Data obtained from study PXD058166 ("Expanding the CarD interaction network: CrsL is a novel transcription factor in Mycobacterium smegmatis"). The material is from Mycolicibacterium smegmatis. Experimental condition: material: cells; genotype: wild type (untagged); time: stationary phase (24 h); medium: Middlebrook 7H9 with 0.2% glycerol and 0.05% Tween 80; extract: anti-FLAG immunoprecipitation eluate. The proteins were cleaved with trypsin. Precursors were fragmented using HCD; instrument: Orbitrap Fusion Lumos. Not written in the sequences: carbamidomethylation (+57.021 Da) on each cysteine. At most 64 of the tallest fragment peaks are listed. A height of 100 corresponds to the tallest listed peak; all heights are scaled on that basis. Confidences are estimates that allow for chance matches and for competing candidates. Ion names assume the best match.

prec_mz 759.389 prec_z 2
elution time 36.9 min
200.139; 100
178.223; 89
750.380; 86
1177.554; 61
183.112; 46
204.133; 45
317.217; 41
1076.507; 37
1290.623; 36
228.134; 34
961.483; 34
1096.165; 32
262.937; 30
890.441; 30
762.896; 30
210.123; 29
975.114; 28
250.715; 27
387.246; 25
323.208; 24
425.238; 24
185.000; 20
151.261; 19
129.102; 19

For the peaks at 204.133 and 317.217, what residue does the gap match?
The spacing of 113.084 matches leucine or isoleucine (L/I), whose residue mass is 113.084.

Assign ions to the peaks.
m/z 200.14: a2
m/z 750.38: precursor-18^2
m/z 1177.55: y11
m/z 204.13: y2
m/z 317.22: y3
m/z 1076.51: y10
m/z 228.13: b2
m/z 961.48: y9
m/z 890.44: y8
m/z 210.12: b2-18
m/z 323.21: b3-18
m/z 425.24: b4-17
m/z 129.10: y1-18

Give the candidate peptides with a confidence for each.
QVLTDAETDEVLGK, 99%

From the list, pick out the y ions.
y2, y3, y8, y9, y10 and y11.

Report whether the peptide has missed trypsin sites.
No missed cleavages.